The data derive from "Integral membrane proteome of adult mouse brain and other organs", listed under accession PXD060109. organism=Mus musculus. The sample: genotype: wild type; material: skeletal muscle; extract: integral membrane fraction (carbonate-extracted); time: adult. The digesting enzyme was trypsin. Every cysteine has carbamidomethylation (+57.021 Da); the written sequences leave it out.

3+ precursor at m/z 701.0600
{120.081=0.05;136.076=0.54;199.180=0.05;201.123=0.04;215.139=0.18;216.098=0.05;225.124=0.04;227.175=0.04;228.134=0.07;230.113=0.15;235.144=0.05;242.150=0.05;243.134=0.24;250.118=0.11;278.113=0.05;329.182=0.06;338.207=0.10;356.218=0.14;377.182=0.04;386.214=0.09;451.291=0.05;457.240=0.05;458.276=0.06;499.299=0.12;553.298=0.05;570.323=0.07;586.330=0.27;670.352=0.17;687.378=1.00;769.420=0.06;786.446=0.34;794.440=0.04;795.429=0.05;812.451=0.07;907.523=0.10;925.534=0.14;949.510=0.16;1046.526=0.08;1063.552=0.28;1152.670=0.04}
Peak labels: y2 at 230.11; y3 at 386.21; y4 at 499.30; y5 at 586.33; y6 at 687.38; y7 at 786.45; y8 at 949.51; y9 at 1063.55; b2 at 243.13; b3 at 356.22; b7 at 812.45; b8 at 925.53; b10 at 1152.67; y6-NH3 at 670.35; y7-NH3 at 769.42; y9-NH3 at 1046.53; b2-H2O at 225.12; b3-H2O at 338.21; b4-H2O at 451.29; b7-H2O at 794.44; b7-NH3 at 795.43; b8-H2O at 907.52; a2 at 215.14; int LL-CO at 199.18; int VT at 201.12; int TN at 216.10; int LL at 227.18; int NL at 228.13; int LQ at 242.15; int NY-CO at 250.12; int NY at 278.11; int TNL at 329.18; int NYV at 377.18; int LQTN at 457.24; imm Y at 136.08
Possible identities:
#1 ELLLQTNLINYVTSIRPN [confident, 99%]
PTMs: none; Calculated mass: 2100.1579 Da; Precursor error: +0.1 ppm; Share of listed intensity explained: 95%; Bonds covered: 12 of 17; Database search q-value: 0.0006; Protein: Ryanodine receptor 1 (Ryr1, E9PZQ0); Protein positions: 631-648; Termini: one end was not made by the enzyme; Residues the ladder does not order: E1-L2, L4-N7, P17-N18